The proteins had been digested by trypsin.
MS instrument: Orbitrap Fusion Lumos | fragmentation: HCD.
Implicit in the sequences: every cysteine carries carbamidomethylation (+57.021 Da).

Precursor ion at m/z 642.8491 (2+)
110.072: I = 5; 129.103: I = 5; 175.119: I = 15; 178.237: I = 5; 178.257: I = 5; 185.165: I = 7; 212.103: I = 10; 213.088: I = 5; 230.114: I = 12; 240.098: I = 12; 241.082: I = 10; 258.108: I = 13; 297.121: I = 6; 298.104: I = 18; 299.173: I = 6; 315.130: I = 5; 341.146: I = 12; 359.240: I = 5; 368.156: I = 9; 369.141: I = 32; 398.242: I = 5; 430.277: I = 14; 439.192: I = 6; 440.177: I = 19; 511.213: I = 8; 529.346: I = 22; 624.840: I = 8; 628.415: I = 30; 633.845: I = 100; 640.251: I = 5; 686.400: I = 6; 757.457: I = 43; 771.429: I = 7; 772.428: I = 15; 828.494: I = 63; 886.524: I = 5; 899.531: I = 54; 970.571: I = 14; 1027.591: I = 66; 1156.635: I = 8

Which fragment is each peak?
175.12 (y1), 359.24 (y3), 430.28 (y4), 529.35 (y5), 628.42 (y6), 757.46 (y7), 828.49 (y8), 899.53 (y9), 970.57 (y10), 1027.59 (y11), 1156.64 (y12), 258.11 (b2), 315.13 (b3), 240.10 (b2-H2O), 241.08 (b2-NH3), 297.12 (b3-H2O), 298.10 (b3-NH3), 368.16 (b4-H2O), 369.14 (b4-NH3), 439.19 (b5-H2O), 440.18 (b5-NH3), 511.21 (b6-NH3), 640.25 (b7-NH3), 230.11 (a2), 633.85 (precursor-H2O++)

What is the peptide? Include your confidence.
QEGAAAEVVAAIR - confident, 99%

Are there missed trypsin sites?
It has none.

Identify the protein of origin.
3-oxoacyl-[acyl-carrier-protein] reductase (Moth_0948, Q2RJX5), residues 39 to 51; number of other genes with the same peptide: 2.

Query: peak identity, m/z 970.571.
Assignment for m/z 970.571: y10, i.e. the last 10 residues (AAAEVVAAIR), charge 1+.

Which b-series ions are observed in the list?
b2 and b3.